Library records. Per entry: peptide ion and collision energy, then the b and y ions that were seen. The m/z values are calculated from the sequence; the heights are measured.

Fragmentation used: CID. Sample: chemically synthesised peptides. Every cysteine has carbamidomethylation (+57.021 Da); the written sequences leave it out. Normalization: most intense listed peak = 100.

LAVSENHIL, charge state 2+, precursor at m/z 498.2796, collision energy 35
185.128 44 b2
245.186 4 y2
248.648 3 y4++
284.197 19 b3
356.685 4 y6++
371.229 7 b4
376.190 7 b7++
382.245 7 y3
406.219 58 y7++
432.732 73 b8++
441.738 12 y8++
614.314 2 b6
625.330 20 y5
712.362 100 y6
751.373 11 b7
811.431 93 y7
864.457 28 b8
882.468 11 y8

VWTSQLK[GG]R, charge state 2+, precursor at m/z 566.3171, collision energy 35
175.119 5 y1
286.155 35 b2
387.203 12 b3
417.257 17 y2
423.743 12 y6++
474.235 2 b4
516.783 24 y7++
530.341 22 y3
602.293 5 b5
658.399 12 y4
715.377 6 b6
745.432 37 y5
846.479 100 y6
957.515 13 b7

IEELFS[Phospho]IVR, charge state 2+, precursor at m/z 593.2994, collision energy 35
175.119 14 y1
243.134 87 b2
274.187 17 y2
277.639 2 y4++
351.173 6 y5++
372.177 56 b3
387.271 12 y3
407.715 6 y6++
472.236 45 y7++
485.261 62 b4
536.757 14 y8++
554.270 85 y4
632.329 19 b5
701.338 80 y5
799.327 5 b6
814.422 62 y6
912.411 2 b7
943.465 100 y7
1011.480 6 b8
1072.507 8 y8

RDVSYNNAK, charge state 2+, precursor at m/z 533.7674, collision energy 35
218.150 18 y2
229.622 4 b4++
272.135 31 b2
305.153 2 y5++
311.153 2 b5++
332.193 16 y3
368.175 4 b6++
371.204 27 b3
398.203 7 y7++
425.196 47 b7++
446.236 20 y4
455.717 33 y8++
458.236 51 b4
460.715 33 b8++
609.299 38 y5
621.299 64 b5
696.331 20 y6
735.342 84 b6
795.400 31 y7
849.385 73 b7
910.427 18 y8
920.422 100 b8

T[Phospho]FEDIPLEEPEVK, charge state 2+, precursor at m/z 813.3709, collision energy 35
375.224 1 y3
458.132 2 b3
472.277 8 y4
573.159 11 b4
601.319 8 y5
649.330 1 y11++
686.243 36 b5
730.362 3 y6
783.296 1 b6
940.499 100 y8
1025.423 3 b8
1053.583 3 y9
1154.465 3 b9
1168.610 3 y10
1297.652 1 y11
1479.629 1 b12

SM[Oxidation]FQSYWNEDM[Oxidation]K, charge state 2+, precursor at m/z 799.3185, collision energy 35
235.075 11 b2
294.148 17 y2
382.143 13 b3
409.175 19 y3
510.202 21 b4
538.218 20 y4
544.721 1 y8++
597.234 19 b5
608.751 1 y9++
652.261 67 y5
682.285 15 y10++
755.802 6 y11++
760.297 23 b6
838.340 85 y6
946.376 31 b7
1001.403 48 y7
1060.419 10 b8
1088.435 100 y8
1189.462 18 b9
1216.494 25 y9
1304.489 21 b10
1363.562 52 y10
1451.524 9 b11

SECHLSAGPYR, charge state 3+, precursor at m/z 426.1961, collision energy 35
175.119 1 y1
217.082 19 b2
218.121 15 y3++
246.632 16 y4++
282.150 6 y5++
314.131 3 b5++
325.666 4 y6++
338.182 9 y2
357.647 15 b6++
382.208 6 y7++
393.166 12 b7++
435.235 25 y3
450.738 6 y8++
470.203 7 b9++
492.257 31 y4
514.171 12 b4
530.753 100 y9++
551.735 1 b10++
563.294 22 y5
595.275 7 y10++
627.255 4 b5
650.326 12 y6
714.288 4 b6
763.410 3 y7
785.325 4 b7
842.346 3 b8

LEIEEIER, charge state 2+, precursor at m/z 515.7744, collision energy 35
175.119 4 y1
243.134 44 b2
304.162 6 y2
356.218 8 b3
394.711 14 y6++
417.246 7 y3
459.232 4 y7++
485.261 6 b4
546.288 16 y4
614.303 4 b5
675.331 38 y5
727.387 3 b6
788.415 100 y6
856.430 2 b7
917.457 5 y7